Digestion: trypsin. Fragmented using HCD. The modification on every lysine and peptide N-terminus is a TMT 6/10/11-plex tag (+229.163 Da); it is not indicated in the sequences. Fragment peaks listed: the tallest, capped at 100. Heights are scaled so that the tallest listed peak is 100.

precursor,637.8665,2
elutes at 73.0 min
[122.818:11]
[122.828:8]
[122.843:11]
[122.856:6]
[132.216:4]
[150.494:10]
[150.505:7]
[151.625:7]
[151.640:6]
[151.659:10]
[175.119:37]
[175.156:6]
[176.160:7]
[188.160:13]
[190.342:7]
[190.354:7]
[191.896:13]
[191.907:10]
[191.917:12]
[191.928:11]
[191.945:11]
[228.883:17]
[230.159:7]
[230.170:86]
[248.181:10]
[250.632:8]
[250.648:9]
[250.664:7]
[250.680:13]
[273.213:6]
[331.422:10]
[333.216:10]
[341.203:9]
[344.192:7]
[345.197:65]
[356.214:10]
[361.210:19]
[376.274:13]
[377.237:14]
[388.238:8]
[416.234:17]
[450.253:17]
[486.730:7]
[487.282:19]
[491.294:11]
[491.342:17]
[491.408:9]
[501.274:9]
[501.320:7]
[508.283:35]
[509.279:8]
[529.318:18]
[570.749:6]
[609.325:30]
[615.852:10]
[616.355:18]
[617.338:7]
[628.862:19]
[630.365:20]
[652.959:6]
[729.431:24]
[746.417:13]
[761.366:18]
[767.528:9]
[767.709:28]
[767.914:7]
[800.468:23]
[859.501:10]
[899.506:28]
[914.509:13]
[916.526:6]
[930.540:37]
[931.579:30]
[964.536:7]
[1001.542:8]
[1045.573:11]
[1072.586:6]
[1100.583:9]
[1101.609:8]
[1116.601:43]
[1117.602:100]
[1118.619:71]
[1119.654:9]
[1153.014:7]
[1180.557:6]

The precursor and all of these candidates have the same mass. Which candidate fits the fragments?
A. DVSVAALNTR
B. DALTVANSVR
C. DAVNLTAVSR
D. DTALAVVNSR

B: DALTVANSVR. How many b and y ions does each candidate match? 5 for A, 12 for B, 6 for C and 5 for D.

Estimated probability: 0.99
Fragment ions: y(1) at 175.119; tag ion at 230.170; y(3)-NH3 at 344.192; b(1) at 345.197; a(2) at 388.238; b(2) at 416.234; a(3) at 501.320; b(3) at 529.318; precursor-H2O++ at 628.862; b(4) at 630.365; b(5) at 729.431; y(7) at 746.417; b(6) at 800.468; y(8) at 859.501; b(7) at 914.509; y(9) at 930.540; b(8) at 1001.542